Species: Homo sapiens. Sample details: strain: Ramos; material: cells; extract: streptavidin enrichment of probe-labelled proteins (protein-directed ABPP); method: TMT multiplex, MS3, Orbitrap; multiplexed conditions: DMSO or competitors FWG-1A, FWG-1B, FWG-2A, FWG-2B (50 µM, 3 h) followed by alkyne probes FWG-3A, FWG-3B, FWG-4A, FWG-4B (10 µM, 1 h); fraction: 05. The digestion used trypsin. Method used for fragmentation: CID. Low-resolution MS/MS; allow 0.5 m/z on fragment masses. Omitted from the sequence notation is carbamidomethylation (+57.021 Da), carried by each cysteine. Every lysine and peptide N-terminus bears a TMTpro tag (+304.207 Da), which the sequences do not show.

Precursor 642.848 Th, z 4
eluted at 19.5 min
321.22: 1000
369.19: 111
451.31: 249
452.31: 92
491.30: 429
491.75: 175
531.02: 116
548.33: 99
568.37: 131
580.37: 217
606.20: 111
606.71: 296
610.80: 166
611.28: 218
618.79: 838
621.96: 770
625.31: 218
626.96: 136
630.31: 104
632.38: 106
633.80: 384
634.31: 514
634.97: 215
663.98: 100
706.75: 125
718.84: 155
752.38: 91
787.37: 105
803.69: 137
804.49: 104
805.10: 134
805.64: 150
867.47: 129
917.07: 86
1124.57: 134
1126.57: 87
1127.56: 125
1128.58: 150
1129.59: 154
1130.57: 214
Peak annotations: 451.31 -> y1; 580.37 -> y2; 752.38 -> y4; 867.47 -> y5; 803.69 -> y12(2+); 369.19 -> b1(2+); 718.84 -> b8(2+); 787.37 -> b9(2+); 663.98 -> b13(3+); 611.28 -> b5(2+) or y14(3+); 634.31 -> y3-NH3 or b12-H2O(3+); 452.31 -> y1 isotope
Sequences that fit:
1. KPEEEGSAHQDTAEK, probability 0.99
Mods: only the fixed ones
Elemental formula: C91[13C]21H181N23[15N]6O38
Explained intensity: 24%
Bond coverage: 8 of 14
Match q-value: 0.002
Source protein: Targeting protein for Xklp2 (TPX2, Q9ULW0)
Taxon: Homo sapiens
Residues whose order the peaks leave open: P2-E3, E4-A8, T12-A13